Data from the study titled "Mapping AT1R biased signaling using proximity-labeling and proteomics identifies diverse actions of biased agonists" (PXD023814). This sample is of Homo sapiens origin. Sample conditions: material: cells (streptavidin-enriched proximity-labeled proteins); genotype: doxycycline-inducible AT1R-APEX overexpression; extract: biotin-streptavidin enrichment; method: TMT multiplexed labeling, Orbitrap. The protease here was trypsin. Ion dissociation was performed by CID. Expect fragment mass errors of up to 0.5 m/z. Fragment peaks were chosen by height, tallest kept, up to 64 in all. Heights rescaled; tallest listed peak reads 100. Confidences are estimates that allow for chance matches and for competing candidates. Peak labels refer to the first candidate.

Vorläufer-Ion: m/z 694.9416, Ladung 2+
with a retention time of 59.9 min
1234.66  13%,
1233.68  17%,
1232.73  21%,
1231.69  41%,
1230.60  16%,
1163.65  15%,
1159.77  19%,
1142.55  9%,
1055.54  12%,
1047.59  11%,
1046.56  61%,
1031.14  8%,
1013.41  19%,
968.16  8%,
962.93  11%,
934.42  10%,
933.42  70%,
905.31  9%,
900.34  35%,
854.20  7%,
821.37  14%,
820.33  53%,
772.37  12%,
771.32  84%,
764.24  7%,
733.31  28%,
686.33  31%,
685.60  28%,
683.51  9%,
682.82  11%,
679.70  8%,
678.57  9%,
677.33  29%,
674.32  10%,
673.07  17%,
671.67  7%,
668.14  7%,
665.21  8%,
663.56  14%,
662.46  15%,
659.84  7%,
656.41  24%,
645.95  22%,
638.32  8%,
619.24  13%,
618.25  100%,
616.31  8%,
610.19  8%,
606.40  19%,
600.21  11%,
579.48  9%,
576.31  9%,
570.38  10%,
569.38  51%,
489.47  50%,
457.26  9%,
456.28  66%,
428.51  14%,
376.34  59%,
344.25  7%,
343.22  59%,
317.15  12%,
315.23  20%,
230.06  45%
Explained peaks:
  376.34 y1
  489.47 y2
  618.25 y3
  733.31 y4
  820.33 y5
  933.42 y6
  1046.56 y7
  343.22 b1
  456.28 b2
  569.38 b3
  656.41 b4
  771.32 b5
  900.34 b6
  1013.41 b7
  600.21 y3-H2O
  638.32 b4-H2O
  315.23 a1
  686.33 prec-H2O(2+)
  457.26 b2 M+1
  570.38 b3 M+1
  619.24 y3 M+1
  772.37 b5 M+1
  821.37 y5 M+1
  934.42 y6 M+1
  1047.59 y7 M+1
Putative peptide: (tmt)-LILSDELK(tmt)
Confidence in the match: secure
Formula: C58[13C]8H115N11[15N]2O18 | Mass error: -0.4 ppm | Bond coverage: 7 of 7 | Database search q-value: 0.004 | Source protein: Phosphatidylinositol 4-kinase beta (PI4KB, Q9UBF8) | Organism: Homo sapiens | Order taken from the database: none